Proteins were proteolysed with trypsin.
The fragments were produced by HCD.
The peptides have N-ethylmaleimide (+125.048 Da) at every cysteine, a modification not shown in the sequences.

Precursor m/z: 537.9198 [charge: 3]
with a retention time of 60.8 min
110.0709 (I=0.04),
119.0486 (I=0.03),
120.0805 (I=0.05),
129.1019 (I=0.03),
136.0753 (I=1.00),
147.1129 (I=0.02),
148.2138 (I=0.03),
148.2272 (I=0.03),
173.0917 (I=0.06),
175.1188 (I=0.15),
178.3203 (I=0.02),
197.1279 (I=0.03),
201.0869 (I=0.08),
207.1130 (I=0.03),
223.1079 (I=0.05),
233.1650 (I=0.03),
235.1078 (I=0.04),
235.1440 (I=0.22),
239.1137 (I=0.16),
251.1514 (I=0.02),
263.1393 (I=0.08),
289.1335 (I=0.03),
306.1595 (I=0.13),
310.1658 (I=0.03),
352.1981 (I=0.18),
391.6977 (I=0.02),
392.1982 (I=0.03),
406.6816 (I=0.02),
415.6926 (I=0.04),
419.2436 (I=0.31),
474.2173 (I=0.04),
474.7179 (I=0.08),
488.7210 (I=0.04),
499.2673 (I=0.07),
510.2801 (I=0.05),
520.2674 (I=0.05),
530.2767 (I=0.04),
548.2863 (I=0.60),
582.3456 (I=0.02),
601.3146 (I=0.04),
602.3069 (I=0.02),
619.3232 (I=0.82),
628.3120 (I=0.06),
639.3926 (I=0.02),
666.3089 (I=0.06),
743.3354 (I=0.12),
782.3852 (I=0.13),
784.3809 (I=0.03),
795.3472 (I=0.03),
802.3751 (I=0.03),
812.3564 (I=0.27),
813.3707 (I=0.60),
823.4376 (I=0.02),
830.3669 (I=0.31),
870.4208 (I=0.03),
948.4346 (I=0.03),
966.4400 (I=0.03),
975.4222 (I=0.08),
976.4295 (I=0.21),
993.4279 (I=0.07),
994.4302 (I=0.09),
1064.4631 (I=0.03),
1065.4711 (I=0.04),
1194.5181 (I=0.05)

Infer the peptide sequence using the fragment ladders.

Converting the precursor at m/z 537.9198 (3+) to neutral mass gives 1610.738 Da.

y ions, from the C-terminus, starting at water plus a proton (19.018):
y1 175.1188: +156.1010 = R
y2 306.1595: +131.0407 = M
y3 419.2436: +113.0841 = L/I
y4 548.2863: +129.0427 = E
y5 619.3232: +71.0369 = A
y6 782.3852: +163.0620 = Y
Gap between the last y ion and the whole peptide (MH+): 829.36 = a gap, left open

b series, reading in from the N-terminus, initial value a proton (1.007):
b2 239.1137: +238.1064 = a gap that could be H + T
b3 352.1981: +113.0844 = L/I
b4 499.2673: +147.0692 = F
b5 628.3120: +129.0447 = E
b6 743.3354: +115.0234 = D
b7 830.3669: +87.0315 = S
b8 993.4279: +163.0610 = Y
b9 1064.4631: +71.0352 = A

Result: [gap 238.1064]LFEDSYAELMR, incomplete where a mass is shown. L = Leu or Ile.

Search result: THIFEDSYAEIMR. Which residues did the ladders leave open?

238.1064 Da is TH, whose residues add up to 238.107.
Total: 1610.740 Da calculated, 1610.738 Da from the precursor.

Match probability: 0.99
Matched peaks:
110.0709 → immonium H
120.0805 → immonium F
136.0753 → immonium Y
173.0917 → int(AE-CO)
175.1188 → y1
201.0869 → int(AE)
207.1130 → int(YA-CO)
235.1078 → int(YA)
239.1137 → b2
251.1514 → int(HI)
289.1335 → y2-NH3
306.1595 → y2
310.1658 → y5(2+)
352.1981 → b3
391.6977 → y6(2+)
406.6816 → b7-H2O(2+)
419.2436 → y3
499.2673 → b4
530.2767 → y4-H2O
548.2863 → y4
601.3146 → y5-H2O
619.3232 → y5
628.3120 → b5
743.3354 → b6
782.3852 → y6
802.3751 → a7
812.3564 → b7-H2O
830.3669 → b7
966.4400 → y8-H2O
975.4222 → b8-H2O
993.4279 → b8
1064.4631 → b9